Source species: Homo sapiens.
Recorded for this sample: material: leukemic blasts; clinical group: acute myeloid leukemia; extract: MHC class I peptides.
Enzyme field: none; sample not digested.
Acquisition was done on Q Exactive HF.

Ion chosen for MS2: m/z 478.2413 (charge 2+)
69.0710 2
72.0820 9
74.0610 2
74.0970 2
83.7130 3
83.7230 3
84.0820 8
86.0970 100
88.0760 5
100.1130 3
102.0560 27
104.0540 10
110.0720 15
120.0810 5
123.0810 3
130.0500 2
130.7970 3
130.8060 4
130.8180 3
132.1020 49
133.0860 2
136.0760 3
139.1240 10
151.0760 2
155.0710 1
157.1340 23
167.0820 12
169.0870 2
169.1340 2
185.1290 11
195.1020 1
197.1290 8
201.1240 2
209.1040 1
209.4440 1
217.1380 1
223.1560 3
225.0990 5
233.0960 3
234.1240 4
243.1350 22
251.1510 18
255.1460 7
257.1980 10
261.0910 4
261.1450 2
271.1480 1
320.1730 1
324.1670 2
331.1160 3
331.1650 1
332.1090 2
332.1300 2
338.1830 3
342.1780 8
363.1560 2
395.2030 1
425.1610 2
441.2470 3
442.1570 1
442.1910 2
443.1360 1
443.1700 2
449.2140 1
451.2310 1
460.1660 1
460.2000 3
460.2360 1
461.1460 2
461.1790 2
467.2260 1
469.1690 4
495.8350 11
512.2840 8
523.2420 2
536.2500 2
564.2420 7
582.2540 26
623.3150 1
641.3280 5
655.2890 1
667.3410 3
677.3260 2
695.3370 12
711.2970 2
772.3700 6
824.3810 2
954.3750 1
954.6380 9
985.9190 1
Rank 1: LHSEDIEL
ID confidence: very strong, 99%
PTMs: none
Formula: C41H66N10O16
Theoretical neutral mass: 954.4658 Da
Precursor mass error: +2.3 ppm
Share of listed intensity explained: 53%
Backbone bonds with an ion: 6 of 7
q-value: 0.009
Protein: Ubiquitin carboxyl-terminal hydrolase 24 (USP24, Q9UPU5)
Organism: Homo sapiens
Order taken from the database: L1-H2
Ions assigned: Imm-L/I 86.10, y1 132.10, Imm-E 102.06, b5 582.25, y2-18 243.14, b2 251.15, Imm-H 110.07, b6 695.34, b5-18 564.24, HS internal 225.10, HSED internal 469.17, a2 223.16, a6 667.34, b3 338.18, b6-18 677.33, b7 824.38, SED internal 332.11, y2 261.15, b3-18 320.17, b4 467.23, b4-18 449.21